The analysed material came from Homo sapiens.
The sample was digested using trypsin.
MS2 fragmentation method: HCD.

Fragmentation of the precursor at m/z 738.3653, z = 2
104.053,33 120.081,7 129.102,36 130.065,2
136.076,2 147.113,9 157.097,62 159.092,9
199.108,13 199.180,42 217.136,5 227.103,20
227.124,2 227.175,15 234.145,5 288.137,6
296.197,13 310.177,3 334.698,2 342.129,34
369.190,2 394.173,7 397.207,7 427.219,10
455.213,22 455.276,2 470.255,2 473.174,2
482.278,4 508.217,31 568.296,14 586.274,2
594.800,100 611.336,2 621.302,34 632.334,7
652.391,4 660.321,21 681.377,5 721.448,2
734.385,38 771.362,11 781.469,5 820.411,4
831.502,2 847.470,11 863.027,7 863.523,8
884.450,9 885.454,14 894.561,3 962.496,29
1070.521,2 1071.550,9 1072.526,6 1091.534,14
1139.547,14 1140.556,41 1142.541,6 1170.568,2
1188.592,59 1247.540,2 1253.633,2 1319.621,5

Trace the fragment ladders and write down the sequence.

The neutral mass is 1474.716 Da for the 2+ precursor at m/z 738.3653.

y ladder, read from the C-terminal end, beginning with water plus a proton (19.018):
y1 147.113: +128.095 = K
y2 234.145: +87.032 = S
y3 394.173: +160.028 = C(+57.02)
y4 508.217: +114.044 = N
y5 621.302: +113.085 = L/I
y6 734.385: +113.083 = L/I
y7 847.470: +113.085 = L/I
y8 962.496: +115.026 = D
y9 1091.534: +129.038 = E
y10 1188.592: +97.058 = P
y11 1319.621: +131.029 = M
Taking the last y ion from MH+ leaves 156.10 = a gap that may be R, or G + V (this step gives no order)

b-ion ladder, read starting at the N-terminus, from a single proton (1.007):
b(n) 157.097: +156.090 = a gap that may be R, or G + V (this step gives no order)
b(n) 288.137: +131.040 = M

Sequence with mass gaps: <gap 156.090>MPEDLLLNC(cam)SK. Leu and Ile weigh the same, so both are written L.

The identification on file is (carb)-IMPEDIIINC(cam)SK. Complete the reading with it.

Gap 156.090 -> (carb)-I (156.090)
Total: 1474.716 Da calculated, 1474.716 Da from the precursor.

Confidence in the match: almost certain
Marked peaks:
| m/z | ion |
|---|---|
| 104.05 | imm(M) |
| 129.10 | a1 |
| 147.11 | y1 |
| 157.10 | b1 |
| 199.11 | internal PE-CO |
| 199.18 | internal II-CO |
| 227.10 | internal PE |
| 227.18 | internal II |
| 234.15 | y2 |
| 288.14 | b2 |
| 342.13 | internal PED |
| 394.17 | y3 |
| 455.21 | internal PEDI |
| 508.22 | y4 |
| 568.30 | internal PEDII |
| 594.80 | y10++ |
| 621.30 | y5 |
| 660.32 | y11++ |
| 681.38 | internal PEDIII |
| 734.39 | y6 |
| 847.47 | y7 |
| 962.50 | y8 |
| 1091.53 | y9 |
| 1188.59 | y10 |
| 1319.62 | y11 |